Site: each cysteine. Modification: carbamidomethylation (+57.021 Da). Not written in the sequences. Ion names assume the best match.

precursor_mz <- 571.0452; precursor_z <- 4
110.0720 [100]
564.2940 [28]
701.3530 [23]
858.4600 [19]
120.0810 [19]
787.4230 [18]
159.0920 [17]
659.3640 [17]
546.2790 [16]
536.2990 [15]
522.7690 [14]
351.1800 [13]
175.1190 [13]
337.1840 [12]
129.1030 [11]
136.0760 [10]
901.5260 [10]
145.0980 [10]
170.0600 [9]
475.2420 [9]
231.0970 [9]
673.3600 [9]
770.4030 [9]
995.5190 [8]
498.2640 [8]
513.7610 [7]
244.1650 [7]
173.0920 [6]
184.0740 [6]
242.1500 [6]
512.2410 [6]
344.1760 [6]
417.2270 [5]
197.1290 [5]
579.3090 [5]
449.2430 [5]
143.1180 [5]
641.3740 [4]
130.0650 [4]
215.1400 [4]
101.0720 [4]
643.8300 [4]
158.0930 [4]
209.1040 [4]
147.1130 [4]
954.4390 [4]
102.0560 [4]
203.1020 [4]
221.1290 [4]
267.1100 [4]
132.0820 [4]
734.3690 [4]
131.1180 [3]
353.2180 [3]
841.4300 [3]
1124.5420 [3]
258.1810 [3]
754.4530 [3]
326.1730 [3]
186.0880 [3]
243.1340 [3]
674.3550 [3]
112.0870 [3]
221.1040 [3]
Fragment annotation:
- y1 +R, 175.1190
- y3 +NW, 475.2420
- y4 +A, 546.2790
- y5 +L, 659.3640
- y6 +Q, 787.4230
- y7 +A, 858.4600
- y8 +H, 995.5190
- y8(2+), 498.2640
- y12(2+), 734.3690
- b3 +RPY, 417.2270
- b4 +F, 564.2940
- b5 +H, 701.3530
- b5(2+), 351.1800
- b8(2+) +ITE, 522.7690
- b9(2+) +L, 579.3090
- b10(2+) +E, 643.8300
- y1-NH3, 158.0930
- y2-NH3, 344.1760
- y6-NH3, 770.4030
- y7-NH3, 841.4300
- b7-H2O(2+), 449.2430
- b8-H2O(2+), 513.7610
- a4, 536.2990
- a5, 673.3600
- int AN, 186.0880
- int IT-H2O, 197.1290
- int TE-CO, 203.1020
- int HA, 209.1040
- int IT, 215.1400
- int TE, 231.0970
- int QL, 242.1500
- int EL, 243.1340
- int EH, 267.1100
- Q immonium, 101.0720
- E immonium, 102.0560
- H immonium, 110.0720
- R-NH3 immonium, 112.0870
- F immonium, 120.0810
- Y immonium, 136.0760
- W immonium, 159.0920
Call: RPYFHITELEHAQLANWR 99%
Elemental formula: C105H153N31O27; Precursor error: -1.5 ppm; Share of listed intensity explained: 78%; Bond coverage: 13 of 17; Source protein: mRNA splicing protein (NCU10810, A7UW79); Order taken from the database: R1-Y3, T7-E8, N16-W17

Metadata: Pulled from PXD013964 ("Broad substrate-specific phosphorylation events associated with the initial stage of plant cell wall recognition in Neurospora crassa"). Sample source (organism): Neurospora crassa. Conditions of this sample: strain: FGSC 2489; genotype: wild type; medium: Vogel's salts, pre-grown on 2% sucrose; treatment: cellobiose; dose: 0.5%; time: 2 minute. The peptides result from digestion with trypsin. These spectra were measured on Q Exactive.